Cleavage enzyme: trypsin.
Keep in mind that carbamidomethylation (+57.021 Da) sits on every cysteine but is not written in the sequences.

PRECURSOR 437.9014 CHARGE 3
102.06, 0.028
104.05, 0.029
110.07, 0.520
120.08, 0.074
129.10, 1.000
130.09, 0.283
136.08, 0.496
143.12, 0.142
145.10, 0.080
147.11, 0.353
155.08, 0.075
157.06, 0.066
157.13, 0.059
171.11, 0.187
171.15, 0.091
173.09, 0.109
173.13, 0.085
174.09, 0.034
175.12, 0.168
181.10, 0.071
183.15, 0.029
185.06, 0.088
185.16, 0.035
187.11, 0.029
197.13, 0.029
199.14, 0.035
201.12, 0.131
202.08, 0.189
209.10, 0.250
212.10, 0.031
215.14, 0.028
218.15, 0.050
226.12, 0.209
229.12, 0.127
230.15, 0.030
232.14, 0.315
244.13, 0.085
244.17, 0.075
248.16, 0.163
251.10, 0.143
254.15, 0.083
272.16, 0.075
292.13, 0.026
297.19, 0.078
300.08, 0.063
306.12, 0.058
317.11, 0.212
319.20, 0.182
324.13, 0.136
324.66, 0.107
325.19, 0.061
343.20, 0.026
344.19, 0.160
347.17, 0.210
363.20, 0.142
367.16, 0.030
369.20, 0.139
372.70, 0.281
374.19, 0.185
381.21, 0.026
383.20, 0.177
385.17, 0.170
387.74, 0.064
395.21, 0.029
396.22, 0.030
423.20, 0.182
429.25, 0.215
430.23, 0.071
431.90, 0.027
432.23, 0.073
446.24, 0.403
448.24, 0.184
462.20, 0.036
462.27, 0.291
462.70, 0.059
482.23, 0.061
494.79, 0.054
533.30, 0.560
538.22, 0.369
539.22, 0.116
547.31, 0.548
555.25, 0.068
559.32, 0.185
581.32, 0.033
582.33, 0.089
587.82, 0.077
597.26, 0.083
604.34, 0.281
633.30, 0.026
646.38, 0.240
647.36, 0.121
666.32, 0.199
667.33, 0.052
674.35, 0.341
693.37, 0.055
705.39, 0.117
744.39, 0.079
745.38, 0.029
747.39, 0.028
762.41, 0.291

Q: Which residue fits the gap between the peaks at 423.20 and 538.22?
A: The interval measures 115.02 and matches aspartate (D), residue mass 115.03.

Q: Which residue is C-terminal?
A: K (lysine).

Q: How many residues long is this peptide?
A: Its length is 12 residues.

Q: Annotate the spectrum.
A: 147.11 (y1 +K), 248.16 (y2 +T), 319.20 (y3 +A), 448.24 (y4 +E), 547.31 (y5 +V), 646.38 (y6 +V), 387.74 (y7(2+) +K), 494.79 (y9(2+) +VD), 587.82 (y11(2+) +AD), 209.10 (b2 +HA), 324.13 (b3 +D), 423.20 (b4 +V), 212.10 (b4(2+)), 538.22 (b5 +D), 666.32 (b6 +K), 383.20 (b7(2+) +V), 129.10 (y1-H2O), 130.09 (y1-NH3), 230.15 (y2-H2O), 430.23 (y4-H2O), 306.12 (b3-H2O), 324.66 (b6-H2O(2+)), 374.19 (b7-H2O(2+)), 395.21 (a4), 431.90 (parent-H2O(3+)), 432.23 (parent-NH3(3+)), 343.20 (int VDK), 102.06 (imm. E), 110.07 (imm. H)

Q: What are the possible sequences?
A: HADVDKVVEATK
How sure: 99%
Other candidates: n/a

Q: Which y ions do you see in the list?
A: y1, y2, y3, y4, y5, y6, y7, y9 and y11.

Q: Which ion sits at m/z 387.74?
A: What appears at m/z 387.74 is y7(2+), namely the last 7 residues (KVVEATK), charge 2+.

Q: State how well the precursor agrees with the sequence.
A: Theoretical m/z = 437.9016, thus error = -0.5 ppm.

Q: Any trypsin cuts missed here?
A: 1 left uncut: after K6.